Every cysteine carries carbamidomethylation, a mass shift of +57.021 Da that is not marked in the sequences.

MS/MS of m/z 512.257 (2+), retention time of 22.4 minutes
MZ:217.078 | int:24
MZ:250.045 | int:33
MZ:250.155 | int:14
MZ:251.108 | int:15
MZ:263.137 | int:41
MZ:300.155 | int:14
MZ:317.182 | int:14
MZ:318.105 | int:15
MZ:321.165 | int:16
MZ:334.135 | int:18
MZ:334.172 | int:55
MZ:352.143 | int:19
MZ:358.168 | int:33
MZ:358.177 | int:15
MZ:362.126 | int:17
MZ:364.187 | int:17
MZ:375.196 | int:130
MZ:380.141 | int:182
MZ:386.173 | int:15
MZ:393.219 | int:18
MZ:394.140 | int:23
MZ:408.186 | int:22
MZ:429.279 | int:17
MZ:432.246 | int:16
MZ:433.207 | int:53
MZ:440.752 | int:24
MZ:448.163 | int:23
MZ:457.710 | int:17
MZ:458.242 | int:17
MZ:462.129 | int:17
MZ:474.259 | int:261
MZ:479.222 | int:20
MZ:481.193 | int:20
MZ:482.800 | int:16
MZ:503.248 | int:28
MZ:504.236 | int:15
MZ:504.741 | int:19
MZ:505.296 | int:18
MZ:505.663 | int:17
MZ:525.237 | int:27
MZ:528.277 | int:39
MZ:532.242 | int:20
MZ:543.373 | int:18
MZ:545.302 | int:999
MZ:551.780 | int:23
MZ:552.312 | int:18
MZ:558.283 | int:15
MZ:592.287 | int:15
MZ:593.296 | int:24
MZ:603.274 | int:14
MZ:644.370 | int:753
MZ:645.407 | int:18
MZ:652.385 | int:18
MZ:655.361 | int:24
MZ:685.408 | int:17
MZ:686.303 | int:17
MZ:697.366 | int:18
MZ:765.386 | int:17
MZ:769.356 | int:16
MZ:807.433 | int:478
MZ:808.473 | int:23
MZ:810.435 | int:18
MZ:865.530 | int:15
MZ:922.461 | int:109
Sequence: TDYVAVAER - 99%
Modified residues: none | Molecular formula: C44H70N12O16 | Calculated monoisotopic mass: 1022.5033 Da | Explained intensity: 78% | Backbone bonds with an ion: 6 of 8 | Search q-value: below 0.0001 | Taxon: Caulobacter vibrioides | Observed mass: 1022.499 Da
Fragment ions: b2 217.078; int(YV) 263.137; int(VAE) 300.155; int(YVA) 334.172; a3 352.143; y3-NH3 358.168; y3 375.196; b3 380.141; y4 474.259; p-H2O 2+ 503.248; y5-NH3 528.277; b5-H2O 532.242; y5 545.302; y6 644.370; y7 807.433; y8 922.461

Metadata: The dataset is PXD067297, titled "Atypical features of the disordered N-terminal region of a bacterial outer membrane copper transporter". The sample comes from Caulobacter vibrioides NA1000. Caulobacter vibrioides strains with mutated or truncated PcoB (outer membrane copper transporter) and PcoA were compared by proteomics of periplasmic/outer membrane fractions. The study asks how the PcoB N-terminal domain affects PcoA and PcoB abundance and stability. The sample: strain: NA1000; medium: PYE. Proteolysis was carried out with trypsin. Measured on timsTOF Pro.